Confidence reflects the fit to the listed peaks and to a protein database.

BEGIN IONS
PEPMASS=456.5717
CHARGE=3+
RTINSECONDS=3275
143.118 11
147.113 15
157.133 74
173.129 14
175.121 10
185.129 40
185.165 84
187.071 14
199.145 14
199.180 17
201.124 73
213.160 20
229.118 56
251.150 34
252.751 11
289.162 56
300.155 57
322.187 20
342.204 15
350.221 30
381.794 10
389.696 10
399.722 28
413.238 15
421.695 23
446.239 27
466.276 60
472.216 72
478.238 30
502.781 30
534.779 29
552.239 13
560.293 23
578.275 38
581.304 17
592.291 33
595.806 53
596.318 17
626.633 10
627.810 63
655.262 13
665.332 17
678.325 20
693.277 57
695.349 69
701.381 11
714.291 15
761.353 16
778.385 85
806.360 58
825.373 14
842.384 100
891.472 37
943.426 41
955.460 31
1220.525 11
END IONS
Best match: IADLLM[+15.9949]NDYRK
Confidence: 99%
Calculated monoisotopic mass: 1366.6915 Da | Matched intensity: 49% | Protein: RNA helicase (RvY_00717-1, A0A1D1UDR6) | Precursor neutral mass: 1366.693 Da | Residues whose order the peaks leave open: Y9-R10
Ions assigned: 147.113 [y1], 466.276 [y3], 581.304 [y4], 695.349 [y5], 842.384 [y6], 421.695 [y6++], 955.460 [y7], 478.238 [y7++], 534.779 [y8++], 592.291 [y9++], 627.810 [y10++], 185.129 [b2], 300.155 [b3], 413.238 [b4], 678.325 [y5-NH3], 778.385 [y6-CH4SO], 389.696 [y6-CH4SO++], 891.472 [y7-CH4SO], 446.239 [y7-CH4SO++], 502.781 [y8-CH4SO++], 560.293 [y9-CH4SO++], 157.133 [a2], 342.204 [internal DLL]

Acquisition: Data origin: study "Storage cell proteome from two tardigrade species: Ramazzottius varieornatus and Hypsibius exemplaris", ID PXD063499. Organisms in this study: Ramazzottius varieornatus and Hypsibius exemplaris. Recorded for this sample: material: storage cells; treatment: starved 48 h. The protease used was trypsin. Instrument: Orbitrap Exploris 480; fragmentation: HCD.